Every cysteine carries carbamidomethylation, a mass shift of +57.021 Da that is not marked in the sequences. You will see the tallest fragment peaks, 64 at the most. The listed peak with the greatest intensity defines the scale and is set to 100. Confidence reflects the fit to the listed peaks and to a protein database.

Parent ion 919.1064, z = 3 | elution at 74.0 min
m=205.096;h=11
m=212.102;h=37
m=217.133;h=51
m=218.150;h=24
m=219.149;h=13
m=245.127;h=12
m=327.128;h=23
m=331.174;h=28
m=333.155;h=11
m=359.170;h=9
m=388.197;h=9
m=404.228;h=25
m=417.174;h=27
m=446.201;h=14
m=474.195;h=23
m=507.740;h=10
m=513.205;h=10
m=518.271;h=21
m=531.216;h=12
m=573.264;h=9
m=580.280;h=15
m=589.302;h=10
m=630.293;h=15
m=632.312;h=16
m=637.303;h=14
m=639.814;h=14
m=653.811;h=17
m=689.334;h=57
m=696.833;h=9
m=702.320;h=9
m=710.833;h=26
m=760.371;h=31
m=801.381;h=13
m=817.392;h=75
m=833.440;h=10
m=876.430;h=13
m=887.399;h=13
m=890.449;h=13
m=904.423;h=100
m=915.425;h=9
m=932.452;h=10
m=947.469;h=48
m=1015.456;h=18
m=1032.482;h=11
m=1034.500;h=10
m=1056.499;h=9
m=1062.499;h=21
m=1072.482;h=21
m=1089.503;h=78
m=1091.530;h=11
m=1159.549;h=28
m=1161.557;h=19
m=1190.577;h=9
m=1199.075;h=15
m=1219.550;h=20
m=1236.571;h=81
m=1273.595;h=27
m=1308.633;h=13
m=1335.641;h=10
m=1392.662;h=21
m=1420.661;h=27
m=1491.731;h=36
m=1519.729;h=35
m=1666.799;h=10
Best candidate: GGPFGDLFRPDNFVFGQSGAGNNWAK, probability 99%
Modifications: none | Chemical formula: C126H175N35O36 | Share of listed intensity explained: 85% | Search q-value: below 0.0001
Identified fragments: [(205.096, "internal-FG"), (212.102, "b3"), (217.133, "internal-PF-CO"), (218.150, "y2"), (245.127, "internal-PF"), (327.128, "internal-PDN"), (331.174, "a4"), (333.155, "internal-FGQ"), (359.170, "b4"), (404.228, "y3"), (417.174, "internal-PFGD"), (474.195, "internal-PDNF"), (507.740, "y10-H2O(2+)"), (513.205, "b6-H2O"), (518.271, "y4"), (531.216, "b6"), (573.264, "internal-PDNFV"), (580.280, "b11(2+)"), (632.312, "y5"), (637.303, "b12(2+)"), (689.334, "y6"), (702.320, "b13-NH3(2+)"), (710.833, "b13(2+)"), (760.371, "y7"), (817.392, "y8"), (887.399, "y9-NH3"), (904.423, "y9"), (947.469, "b9"), (1015.456, "y10-NH3"), (1032.482, "y10"), (1056.499, "y19(2+)"), (1062.499, "b21(2+)"), (1072.482, "y11-NH3"), (1089.503, "y11"), (1159.549, "b11"), (1161.557, "y21-H2O(2+)"), (1199.075, "y22(2+)"), (1219.550, "y12-NH3"), (1236.571, "y12"), (1273.595, "b12"), (1335.641, "y13"), (1392.662, "a13"), (1420.661, "b13"), (1491.731, "a14"), (1519.729, "b14"), (1666.799, "b15")]

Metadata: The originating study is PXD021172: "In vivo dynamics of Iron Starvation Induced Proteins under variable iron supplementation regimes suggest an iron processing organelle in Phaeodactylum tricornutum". Sample origin: Phaeodactylum tricornutum. Sample details: material: cells. Proteins were proteolysed with trypsin. Tandem mass spectra were obtained on Q Exactive Plus.